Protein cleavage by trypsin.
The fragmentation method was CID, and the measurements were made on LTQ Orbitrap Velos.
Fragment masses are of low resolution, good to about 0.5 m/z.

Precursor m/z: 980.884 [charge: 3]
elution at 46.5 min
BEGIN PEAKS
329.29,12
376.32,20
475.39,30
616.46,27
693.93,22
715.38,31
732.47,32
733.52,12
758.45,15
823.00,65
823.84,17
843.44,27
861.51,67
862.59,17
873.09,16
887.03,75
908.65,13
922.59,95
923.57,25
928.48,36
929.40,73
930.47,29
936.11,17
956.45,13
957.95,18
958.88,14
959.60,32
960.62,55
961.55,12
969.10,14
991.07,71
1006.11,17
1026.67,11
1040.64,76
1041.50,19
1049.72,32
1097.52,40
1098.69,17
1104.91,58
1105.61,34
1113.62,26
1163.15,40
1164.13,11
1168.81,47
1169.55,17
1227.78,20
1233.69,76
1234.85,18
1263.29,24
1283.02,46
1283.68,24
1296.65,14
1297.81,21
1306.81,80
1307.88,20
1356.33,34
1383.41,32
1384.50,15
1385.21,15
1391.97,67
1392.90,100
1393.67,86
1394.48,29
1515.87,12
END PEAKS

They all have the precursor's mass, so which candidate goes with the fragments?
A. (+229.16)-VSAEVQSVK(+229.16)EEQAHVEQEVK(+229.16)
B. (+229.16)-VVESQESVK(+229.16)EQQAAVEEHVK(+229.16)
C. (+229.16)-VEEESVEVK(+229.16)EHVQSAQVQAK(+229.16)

The peptide is (+229.16)-VSAEVQSVK(+229.16)EEQAHVEQEVK(+229.16) (A). Matched b and y ions: 32 for A, 8 for B and 8 for C.

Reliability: high, 99%
Fragment assignments:
- b1, 329.29
- y1, 376.32
- y2, 475.39
- b4, 616.46
- b9(2+), 693.93
- b5, 715.38
- y4, 732.47
- y4 13C, 733.52
- b10(2+), 758.45
- b11(2+), 823.00
- b6, 843.44
- y5, 861.51
- y5 13C, 862.59
- b12(2+), 887.03
- b13(2+), 922.59
- y12(2+), 956.45
- y6, 960.62
- y6 13C, 961.55
- b14(2+), 991.07
- y13(2+), 1006.11
- b15(2+), 1040.64
- y14(2+), 1049.72
- y7, 1097.52
- y7 13C, 1098.69
- y15(2+), 1113.62
- y16(2+), 1163.15
- y8, 1168.81
- b17(2+), 1169.55
- y17(2+), 1227.78
- b18(2+), 1233.69
- y18(2+), 1263.29
- b19(2+), 1283.02
- y9, 1296.65
- y19-H2O(2+), 1297.81
- y19(2+), 1306.81
- b10, 1515.87